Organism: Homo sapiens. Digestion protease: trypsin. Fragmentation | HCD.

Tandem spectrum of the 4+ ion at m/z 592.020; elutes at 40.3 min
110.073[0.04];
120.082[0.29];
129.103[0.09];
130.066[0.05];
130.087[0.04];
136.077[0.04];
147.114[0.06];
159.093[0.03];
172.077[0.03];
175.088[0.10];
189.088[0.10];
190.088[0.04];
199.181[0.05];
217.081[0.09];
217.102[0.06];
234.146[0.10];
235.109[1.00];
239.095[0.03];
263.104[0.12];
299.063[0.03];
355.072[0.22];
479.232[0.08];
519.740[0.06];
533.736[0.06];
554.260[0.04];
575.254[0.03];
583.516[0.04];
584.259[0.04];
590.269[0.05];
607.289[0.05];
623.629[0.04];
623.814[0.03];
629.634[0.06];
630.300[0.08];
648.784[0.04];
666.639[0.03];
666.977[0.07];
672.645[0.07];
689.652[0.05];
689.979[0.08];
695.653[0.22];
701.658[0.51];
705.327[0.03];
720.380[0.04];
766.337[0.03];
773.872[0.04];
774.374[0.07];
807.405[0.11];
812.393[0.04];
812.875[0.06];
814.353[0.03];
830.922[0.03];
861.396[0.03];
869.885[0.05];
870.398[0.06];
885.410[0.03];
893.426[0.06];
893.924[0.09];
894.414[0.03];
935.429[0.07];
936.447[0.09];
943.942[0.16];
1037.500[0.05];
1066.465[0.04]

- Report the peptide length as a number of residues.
  The peptide has 19 residues.

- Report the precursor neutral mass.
  In daltons, 2364.051, from (m/z − 1.00728) × 4.

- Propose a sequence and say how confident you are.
  DFSETYERYHTESLQNMSK
Estimated probability: 0.99

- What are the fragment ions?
  235.109 → a2
701.658 → y17 3+
120.082 → imm(F)
943.942 → y15 2+
263.104 → b2
807.405 → y7
234.146 → y2
936.447 → y8
129.103 → y1-H2O
893.924 → y14 2+ isotope
479.232 → y4
935.429 → y15-NH3 2+
672.645 → y16 3+
147.114 → y1
893.426 → y14 2+
629.634 → y15 3+
1037.500 → y9
590.269 → y5-NH3
607.289 → y5
1066.465 → b17 2+
110.073 → imm(H)
136.077 → imm(Y)
720.380 → y6
130.087 → y1-NH3
814.353 → b13-H2O 2+

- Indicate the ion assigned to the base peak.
  The annotation at m/z 235.109 is a2, which stands for the first 2 residues (DF), charge 1+, minus CO.

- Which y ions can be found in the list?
  y1, y2, y4, y5, y6, y7, y8, y9, y14, y15, y16 and y17.